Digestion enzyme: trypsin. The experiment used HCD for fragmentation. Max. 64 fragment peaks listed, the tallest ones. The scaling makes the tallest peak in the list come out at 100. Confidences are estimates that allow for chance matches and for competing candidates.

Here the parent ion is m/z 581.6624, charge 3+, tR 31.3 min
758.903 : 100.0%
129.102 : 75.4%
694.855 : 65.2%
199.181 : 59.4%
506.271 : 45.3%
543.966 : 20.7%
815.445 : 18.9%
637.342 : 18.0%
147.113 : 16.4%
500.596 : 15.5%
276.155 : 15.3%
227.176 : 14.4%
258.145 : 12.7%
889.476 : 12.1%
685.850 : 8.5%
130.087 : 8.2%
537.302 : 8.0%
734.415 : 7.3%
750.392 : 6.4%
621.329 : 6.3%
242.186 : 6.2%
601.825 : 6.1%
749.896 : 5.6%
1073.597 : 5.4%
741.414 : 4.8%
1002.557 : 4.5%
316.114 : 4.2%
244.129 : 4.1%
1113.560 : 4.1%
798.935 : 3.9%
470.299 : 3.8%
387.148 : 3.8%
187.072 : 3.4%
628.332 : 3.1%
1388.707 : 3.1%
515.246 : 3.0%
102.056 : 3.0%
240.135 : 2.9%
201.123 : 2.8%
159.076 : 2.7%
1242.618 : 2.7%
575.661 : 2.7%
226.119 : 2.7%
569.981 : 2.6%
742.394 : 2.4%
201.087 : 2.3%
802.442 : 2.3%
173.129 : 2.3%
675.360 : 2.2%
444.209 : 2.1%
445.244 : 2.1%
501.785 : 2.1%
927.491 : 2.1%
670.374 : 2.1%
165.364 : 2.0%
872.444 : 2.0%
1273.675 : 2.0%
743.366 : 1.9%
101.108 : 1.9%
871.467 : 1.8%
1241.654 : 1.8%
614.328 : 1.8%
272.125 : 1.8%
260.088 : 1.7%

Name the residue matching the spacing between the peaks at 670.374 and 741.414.
A residue mass of 71.037, that of alanine (A), matches the observed gap of 71.040.

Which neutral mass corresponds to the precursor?
1741.965 Da, i.e. (m/z − 1.00728) × 3.

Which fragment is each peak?
101.108 -> immonium K; 102.056 -> immonium E; 129.102 -> y1-H2O; 130.087 -> y1-NH3; 147.113 -> y1; 159.076 -> internal-DA-CO; 173.129 -> internal-LS-CO; 187.072 -> internal-DA; 199.181 -> a2; 201.087 -> internal-AE; 201.123 -> internal-LS; 227.176 -> b2; 242.186 -> internal-LK; 244.129 -> internal-KD; 258.145 -> y2-H2O; 272.125 -> internal-AEA; 276.155 -> y2; 316.114 -> internal-DAE; 444.209 -> internal-KDAE; 445.244 -> y7++; 470.299 -> b4; 501.785 -> y8++; 506.271 -> y13+++; 537.302 -> y9++; 543.966 -> y14+++; 575.661 -> prec-H2O+++; 601.825 -> y10++; 628.332 -> y11-H2O++; 637.342 -> y11++; 670.374 -> b6; 685.850 -> y12-H2O++; 694.855 -> y12++; 734.415 -> b13++; 741.414 -> b7; 749.896 -> y13-H2O++; 750.392 -> y13-NH3++; 758.903 -> y13++; 798.935 -> b14++; 802.442 -> y6; 815.445 -> y14++; 871.467 -> y7-H2O; 872.444 -> y7-NH3; 889.476 -> y7; 1002.557 -> y8; 1073.597 -> y9; 1273.675 -> y11; 1388.707 -> y12

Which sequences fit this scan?
* LLKDAEALSQRLEEK: 0.99